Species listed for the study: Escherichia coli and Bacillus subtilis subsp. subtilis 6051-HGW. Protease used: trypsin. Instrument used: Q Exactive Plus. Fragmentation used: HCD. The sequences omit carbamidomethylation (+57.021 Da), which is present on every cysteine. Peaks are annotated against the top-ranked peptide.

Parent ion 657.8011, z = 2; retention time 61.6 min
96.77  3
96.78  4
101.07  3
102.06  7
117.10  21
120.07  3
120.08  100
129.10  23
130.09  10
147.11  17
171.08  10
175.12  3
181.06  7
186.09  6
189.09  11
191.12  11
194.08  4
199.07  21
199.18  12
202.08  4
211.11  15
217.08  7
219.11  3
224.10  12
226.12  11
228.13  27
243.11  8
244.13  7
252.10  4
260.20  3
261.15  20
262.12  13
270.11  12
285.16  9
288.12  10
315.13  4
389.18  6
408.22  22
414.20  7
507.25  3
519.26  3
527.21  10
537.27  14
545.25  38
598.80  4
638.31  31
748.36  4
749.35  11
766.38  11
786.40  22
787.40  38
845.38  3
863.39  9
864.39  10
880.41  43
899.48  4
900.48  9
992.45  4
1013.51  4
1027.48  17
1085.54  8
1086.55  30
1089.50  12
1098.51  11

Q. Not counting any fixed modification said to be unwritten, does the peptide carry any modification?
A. No, none.

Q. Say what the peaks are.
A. 120.08: imm. F, 880.41: y7, 638.31: y5, 129.10: y1-H2O, 408.22: y3, 199.07: b2-H2O, 261.15: y2, 1027.48: y8, 147.11: y1, 537.27: y4, 262.12: internal-FN, 270.11: b3-H2O, 766.38: y6, 189.09: a2, 749.35: y6-NH3, 1098.51: y9, 191.12: internal-AF-CO, 864.39: y7-NH3 isotope, 288.12: b3, 130.09: y1-NH3, 863.39: y7-NH3, 243.11: internal-NQ, 217.08: b2, 102.06: a1, 244.13: y2-NH3, 748.36: y6-H2O, 519.26: y4-H2O, 101.07: imm. Q, 219.11: internal-AF

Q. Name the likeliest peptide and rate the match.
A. ESAFNQTEFNK (near certain)
Likely co-fragmented peptide: VQGEIPENADLK, charge 2, m/z 656.84; its peaks: 228.13: b2, 260.20: y2, 285.16: b3, 414.20: b4, 786.40: y7, 899.48: y8, 1085.54: y10